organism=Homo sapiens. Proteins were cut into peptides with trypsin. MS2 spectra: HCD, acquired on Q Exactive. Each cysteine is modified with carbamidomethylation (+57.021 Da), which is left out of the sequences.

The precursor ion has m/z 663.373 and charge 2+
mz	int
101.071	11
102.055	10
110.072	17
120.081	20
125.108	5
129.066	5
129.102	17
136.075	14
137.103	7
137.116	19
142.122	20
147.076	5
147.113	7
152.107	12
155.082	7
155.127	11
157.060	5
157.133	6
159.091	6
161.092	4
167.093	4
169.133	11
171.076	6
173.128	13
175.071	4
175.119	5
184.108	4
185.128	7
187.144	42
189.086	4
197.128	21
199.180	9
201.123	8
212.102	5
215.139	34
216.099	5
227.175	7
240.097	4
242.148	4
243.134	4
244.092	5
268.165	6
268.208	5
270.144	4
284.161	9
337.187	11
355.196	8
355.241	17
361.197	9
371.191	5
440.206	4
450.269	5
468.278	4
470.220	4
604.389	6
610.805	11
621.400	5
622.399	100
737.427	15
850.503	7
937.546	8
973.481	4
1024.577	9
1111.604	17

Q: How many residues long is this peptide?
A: Length: 13 residues.

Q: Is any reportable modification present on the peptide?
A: Yes, list a heavy SILAC label on K13.

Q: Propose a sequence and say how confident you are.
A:
1. LTSSSIDPGLSIK[+8.0142] (99%)

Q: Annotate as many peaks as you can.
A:
- 155.127: y1
- 268.208: y2
- 355.241: y3
- 622.399: y6
- 737.427: y7
- 850.503: y8
- 937.546: y9
- 1024.577: y10
- 1111.604: y11
- 215.139: b2
- 137.116: y1-H2O
- 604.389: y6-H2O
- 197.128: b2-H2O
- 284.161: b3-H2O
- 371.191: b4-H2O
- 187.144: a2
- 147.076: int(SS-CO)
- 155.082: int(PG)
- 157.060: int(SS-H2O)
- 161.092: int(TS-CO)
- 171.076: int(TS-H2O)
- 173.128: int(SI-CO)
- 175.071: int(SS)
- 189.086: int(TS)
- 201.123: int(SI)
- 268.165: int(PGL)
- 355.196: int(PGLS)
- 468.278: int(PGLSI)

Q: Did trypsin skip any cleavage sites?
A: No.

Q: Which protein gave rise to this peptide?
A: Deoxynucleotidyltransferase terminal-interacting protein 2 (DNTTIP2, Q5QJE6), residues 559 to 571.